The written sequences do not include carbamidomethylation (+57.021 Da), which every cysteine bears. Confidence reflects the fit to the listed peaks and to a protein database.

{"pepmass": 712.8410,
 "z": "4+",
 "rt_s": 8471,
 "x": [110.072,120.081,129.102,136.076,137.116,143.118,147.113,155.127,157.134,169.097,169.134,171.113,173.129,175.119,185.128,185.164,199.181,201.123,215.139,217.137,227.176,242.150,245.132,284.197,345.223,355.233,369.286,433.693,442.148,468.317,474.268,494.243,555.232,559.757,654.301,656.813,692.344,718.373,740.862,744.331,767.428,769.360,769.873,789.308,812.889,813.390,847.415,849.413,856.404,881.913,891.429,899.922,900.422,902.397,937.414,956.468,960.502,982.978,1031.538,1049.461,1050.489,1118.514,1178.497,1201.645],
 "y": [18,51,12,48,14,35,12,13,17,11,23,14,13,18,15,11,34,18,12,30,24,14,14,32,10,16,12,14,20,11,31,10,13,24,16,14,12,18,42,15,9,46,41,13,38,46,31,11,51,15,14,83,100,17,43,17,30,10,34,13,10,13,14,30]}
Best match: YMM(ox)IVDPAISSSGPAGSYRPYDEGLR
How sure: tentative
Next best: YM(ox)MIVDPAISSSGPAGSYRPYDEGLR (tentative)
These differ only in where the modification sits.
Source protein: Lysosomal alpha-glucosidase (GAA, P10253) | Species: Homo sapiens | Measured neutral mass: 2847.335 Da
Fragment ions, taking the likeliest candidate:
  136.08 immonium Y
  175.12 y1
  345.22 y3
  442.15 b3
  474.27 y4
  494.24 y13+++
  555.23 b4
  654.30 b5
  656.81 y11++
  692.34 y12++
  740.86 y13++
  769.36 y14++
  812.89 y15++
  813.39 y15++ isotope
  847.42 y16-H2O++
  849.41 y7
  856.40 y16++
  899.92 y17++
  900.42 y17++ isotope
  937.41 b8
  956.47 y18++
  982.98 y19-H2O++
  1050.49 b9

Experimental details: Derived from Homo sapiens. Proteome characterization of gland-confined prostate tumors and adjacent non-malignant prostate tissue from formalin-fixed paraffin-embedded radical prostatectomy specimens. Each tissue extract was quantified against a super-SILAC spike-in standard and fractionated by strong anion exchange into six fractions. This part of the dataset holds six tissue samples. The sample: material: FFPE prostate tissue; extract: whole cell protein extract; method: super-SILAC spike-in, SAX fractionation, Q Exactive. enzyme=trypsin. Ions fragmented via HCD.